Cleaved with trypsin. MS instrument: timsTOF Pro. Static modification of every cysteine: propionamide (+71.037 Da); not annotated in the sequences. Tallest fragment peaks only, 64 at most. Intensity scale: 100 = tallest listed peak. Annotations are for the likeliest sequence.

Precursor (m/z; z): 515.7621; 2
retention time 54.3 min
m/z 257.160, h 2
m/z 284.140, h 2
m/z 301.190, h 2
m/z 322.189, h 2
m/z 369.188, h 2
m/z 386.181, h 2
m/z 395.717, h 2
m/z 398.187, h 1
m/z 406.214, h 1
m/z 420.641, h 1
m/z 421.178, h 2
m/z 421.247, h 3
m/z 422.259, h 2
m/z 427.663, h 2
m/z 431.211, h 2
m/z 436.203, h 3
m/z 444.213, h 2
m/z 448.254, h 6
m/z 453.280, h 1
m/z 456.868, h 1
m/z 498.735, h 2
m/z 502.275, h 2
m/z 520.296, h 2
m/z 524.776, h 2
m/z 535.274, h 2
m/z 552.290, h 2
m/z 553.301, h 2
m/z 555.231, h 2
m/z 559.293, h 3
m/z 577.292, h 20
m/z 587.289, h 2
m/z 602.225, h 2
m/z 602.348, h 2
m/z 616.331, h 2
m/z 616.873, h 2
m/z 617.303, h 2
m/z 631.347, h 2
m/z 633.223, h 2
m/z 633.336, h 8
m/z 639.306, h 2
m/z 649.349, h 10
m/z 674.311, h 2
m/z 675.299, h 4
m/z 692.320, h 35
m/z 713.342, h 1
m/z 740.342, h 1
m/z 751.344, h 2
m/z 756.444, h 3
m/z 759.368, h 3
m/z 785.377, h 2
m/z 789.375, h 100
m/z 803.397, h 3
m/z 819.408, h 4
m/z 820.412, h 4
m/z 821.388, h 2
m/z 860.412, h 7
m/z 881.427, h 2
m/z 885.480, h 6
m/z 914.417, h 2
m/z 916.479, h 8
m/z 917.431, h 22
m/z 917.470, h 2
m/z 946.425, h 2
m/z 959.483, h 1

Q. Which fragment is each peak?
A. 257.160 [y2-NH3], 386.181 [y7-H2O++], 448.254 [y4], 577.292 [y5], 674.311 [y6-H2O], 675.299 [y6-NH3], 692.320 [y6], 789.375 [y7], 860.412 [y8], 917.431 [y9]

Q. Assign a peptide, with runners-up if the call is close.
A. LGAPDESSVR
Probability correct: 99%

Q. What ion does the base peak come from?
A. For m/z 789.375, the assignment is y7: the last 7 residues (PDESSVR), charge 1+.

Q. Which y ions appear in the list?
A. y4, y5, y6, y7, y8 and y9.